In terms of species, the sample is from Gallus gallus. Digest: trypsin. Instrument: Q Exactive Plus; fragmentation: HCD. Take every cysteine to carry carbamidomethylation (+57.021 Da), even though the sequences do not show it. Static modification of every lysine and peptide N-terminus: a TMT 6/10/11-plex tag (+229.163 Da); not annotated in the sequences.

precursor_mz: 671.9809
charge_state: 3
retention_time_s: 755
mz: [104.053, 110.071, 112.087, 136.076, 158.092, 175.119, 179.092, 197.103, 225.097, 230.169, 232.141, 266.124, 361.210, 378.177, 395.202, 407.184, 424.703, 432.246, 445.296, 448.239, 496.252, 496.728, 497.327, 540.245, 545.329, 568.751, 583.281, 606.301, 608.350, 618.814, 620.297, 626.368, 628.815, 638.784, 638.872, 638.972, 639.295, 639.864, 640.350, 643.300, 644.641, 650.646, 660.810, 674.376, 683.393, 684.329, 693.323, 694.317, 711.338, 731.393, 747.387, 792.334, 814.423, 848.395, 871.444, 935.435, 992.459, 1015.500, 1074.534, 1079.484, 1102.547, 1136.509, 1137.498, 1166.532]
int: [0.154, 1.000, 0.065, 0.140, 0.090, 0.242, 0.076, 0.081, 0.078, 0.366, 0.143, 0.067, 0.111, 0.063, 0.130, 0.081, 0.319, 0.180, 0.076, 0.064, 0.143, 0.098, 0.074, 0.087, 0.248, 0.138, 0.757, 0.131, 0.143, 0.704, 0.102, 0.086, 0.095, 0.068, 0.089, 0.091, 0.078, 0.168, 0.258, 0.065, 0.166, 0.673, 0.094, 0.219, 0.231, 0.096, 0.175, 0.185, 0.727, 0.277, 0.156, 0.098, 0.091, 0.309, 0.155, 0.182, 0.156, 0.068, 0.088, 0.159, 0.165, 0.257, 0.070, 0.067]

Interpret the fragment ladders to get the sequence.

Precursor record: m/z 671.9809 | charge 3+ | neutral mass 2012.921 Da.

Start at 19.018 (water plus a proton) and follow the y series from the C-terminus:
y1 175.119: +156.101 = R
y2 232.141: +57.022 = G
y3 395.202: +163.061 = Y
y4 496.252: +101.050 = T
y5 583.281: +87.029 = S
y6 711.338: +128.057 = Q
y7 848.395: +137.057 = H
y9 992.459: +144.064 = a gap consistent with G + S
y10 1079.484: +87.025 = S
y11 1136.509: +57.025 = G
Beyond the last y ion, up to the whole peptide (MH+): 877.42 = residues left unassigned

b-ion ladder, read starting at the N-terminus, from a single proton (1.007):
b1 361.210: +360.203 = M with the terminal +229.16
b2 432.246: +71.036 = A
b3 545.329: +113.083 = L/I
b4 674.376: +129.047 = E
b5 731.393: +57.017 = G
b ion 1166.532: +435.139 = residues left unassigned

Between the cleavages of b 731.393 and y 1136.509, by the precursor mass: 147.03 = M(+15.99)

Together the steps give MALEGM(+15.99)GS[gap 144.064]HQSTYGR, with each open stretch written as its mass. Each L may be isoleucine.

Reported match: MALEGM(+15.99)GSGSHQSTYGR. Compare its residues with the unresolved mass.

144.064: GS, 144.053 by calculation
The whole peptide comes to 2012.925 Da, against 2012.921 measured.

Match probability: 99%
Marked peaks: 175.119 [y1 +R] | 232.141 [y2 +G] | 395.202 [y3 +Y] | 496.252 [y4 +T] | 583.281 [y5 +S] | 711.338 [y6 +Q] | 848.395 [y7 +H] | 424.703 [y7^2+] | 992.459 [y9 +GS] | 496.728 [y9^2+] | 1079.484 [y10 +S] | 540.245 [y10^2+] | 1136.509 [y11 +G] | 568.751 [y11^2+] | 361.210 [b1 +M] | 432.246 [b2 +A] | 545.329 [b3 +L] | 674.376 [b4 +E] | 731.393 [b5 +G] | 1166.532 [b10] | 158.092 [y1-NH3] | 378.177 [y3-NH3] | 693.323 [y6-H2O] | 694.317 [y6-NH3] | 1015.500 [b9-CH4SO] | 643.300 [b11-H2O^2+] | 650.646 [parent-CH4SO^3+] | 197.103 [int(SH-CO)] | 225.097 [int(SH)] | 266.124 [int(HQ)] | 104.053 [immonium M] | 110.071 [immonium H] | 112.087 [immonium R-NH3] | 136.076 [immonium Y] | 230.169 [whole tag]